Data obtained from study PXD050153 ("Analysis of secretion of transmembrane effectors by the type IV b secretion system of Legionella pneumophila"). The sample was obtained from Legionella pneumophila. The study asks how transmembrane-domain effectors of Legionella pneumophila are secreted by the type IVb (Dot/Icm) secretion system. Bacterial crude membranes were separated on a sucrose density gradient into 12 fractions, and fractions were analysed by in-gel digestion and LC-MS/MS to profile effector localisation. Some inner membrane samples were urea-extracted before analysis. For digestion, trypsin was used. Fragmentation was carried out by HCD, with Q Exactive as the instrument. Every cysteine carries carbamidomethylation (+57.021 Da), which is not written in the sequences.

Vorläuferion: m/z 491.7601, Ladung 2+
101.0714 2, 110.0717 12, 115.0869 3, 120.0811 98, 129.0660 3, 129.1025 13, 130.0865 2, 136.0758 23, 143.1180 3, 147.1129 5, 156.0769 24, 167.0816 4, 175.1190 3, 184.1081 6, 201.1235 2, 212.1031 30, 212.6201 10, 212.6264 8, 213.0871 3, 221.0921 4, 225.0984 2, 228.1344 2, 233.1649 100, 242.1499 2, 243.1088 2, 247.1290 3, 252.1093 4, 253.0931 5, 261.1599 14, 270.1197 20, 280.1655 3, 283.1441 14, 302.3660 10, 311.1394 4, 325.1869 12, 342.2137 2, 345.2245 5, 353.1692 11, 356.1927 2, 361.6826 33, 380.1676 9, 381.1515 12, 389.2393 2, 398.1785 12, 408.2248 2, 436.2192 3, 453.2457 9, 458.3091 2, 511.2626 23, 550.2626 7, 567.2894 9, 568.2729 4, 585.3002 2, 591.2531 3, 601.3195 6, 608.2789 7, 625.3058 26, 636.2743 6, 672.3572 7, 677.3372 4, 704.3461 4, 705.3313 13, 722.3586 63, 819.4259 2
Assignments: 101.0714 imm. Q, 110.0717 imm. H, 120.0811 imm. F, 156.0769 y1, 184.1081 internal-PN-CO, 212.1031 internal-PN, 228.1344 internal-NI, 233.1649 a2, 242.1499 internal-IQ, 243.1088 internal-QN, 252.1093 y2-H2O, 253.0931 y2-NH3, 261.1599 b2, 270.1197 y2, 325.1869 internal-LPN, 353.1692 y6-NH3^2+, 356.1927 internal-NIQ, 361.6826 y6^2+, 380.1676 y3-H2O, 381.1515 y3-NH3, 398.1785 y3, 453.2457 internal-PNIQ, 511.2626 y4, 567.2894 internal-PNIQN, 608.2789 y5-NH3, 625.3058 y5, 705.3313 y6-NH3, 722.3586 y6
Interpretation: FLPNIQNH
Confidence: 99%
Other possibilities: n/a
Molecular formula: C45H67N13O12; Calculated mass: 981.5032 Da; Precursor mass error: +2.5 ppm; Share of listed intensity explained: 76%; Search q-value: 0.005; Source protein: Large ribosomal subunit protein bL28 (rpmB, Q5ZY93); Species: Legionella pneumophila; Precursor neutral mass: 981.506 Da; Residues whose order the peaks leave open: F1-L2